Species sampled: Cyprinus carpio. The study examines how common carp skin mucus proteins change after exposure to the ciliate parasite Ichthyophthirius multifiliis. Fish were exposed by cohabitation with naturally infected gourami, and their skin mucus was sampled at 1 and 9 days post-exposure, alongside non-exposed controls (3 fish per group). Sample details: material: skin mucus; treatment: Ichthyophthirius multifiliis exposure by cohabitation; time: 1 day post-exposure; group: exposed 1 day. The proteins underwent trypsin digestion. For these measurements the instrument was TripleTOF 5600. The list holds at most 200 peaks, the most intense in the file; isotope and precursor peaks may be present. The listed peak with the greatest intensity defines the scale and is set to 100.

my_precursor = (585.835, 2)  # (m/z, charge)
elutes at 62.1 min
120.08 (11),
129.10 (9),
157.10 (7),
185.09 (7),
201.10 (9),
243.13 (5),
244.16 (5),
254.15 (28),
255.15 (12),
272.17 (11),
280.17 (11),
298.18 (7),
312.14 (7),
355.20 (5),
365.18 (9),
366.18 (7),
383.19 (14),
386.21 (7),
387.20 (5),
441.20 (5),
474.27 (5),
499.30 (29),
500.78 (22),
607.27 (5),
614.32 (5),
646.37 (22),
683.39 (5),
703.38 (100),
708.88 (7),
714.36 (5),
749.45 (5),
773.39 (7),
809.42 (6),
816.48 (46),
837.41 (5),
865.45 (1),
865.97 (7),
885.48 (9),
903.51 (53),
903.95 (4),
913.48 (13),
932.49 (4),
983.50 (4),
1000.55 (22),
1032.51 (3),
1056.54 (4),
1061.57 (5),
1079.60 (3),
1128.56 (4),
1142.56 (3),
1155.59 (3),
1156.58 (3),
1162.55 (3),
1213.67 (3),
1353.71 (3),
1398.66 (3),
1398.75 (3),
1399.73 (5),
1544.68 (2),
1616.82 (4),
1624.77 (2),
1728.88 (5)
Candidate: GLPSLGFINPR
How sure: 0.99
Formula: C54H87N15O14 | Monoisotopic mass: 1169.6557 Da | Matched intensity: 57% | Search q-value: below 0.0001 | Stretches of unproven order: G1-L2, P10-R11
Assigned peaks: 272.17 -> y2, 386.21 -> y3, 499.30 -> y4, 646.37 -> y5, 703.38 -> y6, 816.48 -> y7, 903.51 -> y8, 1000.55 -> y9, 500.78 -> y9^2, 355.20 -> b4, 255.15 -> y2-NH3, 885.48 -> y8-H2O, 280.17 -> int LPS-H2O, 298.18 -> int LPS, 120.08 -> F immonium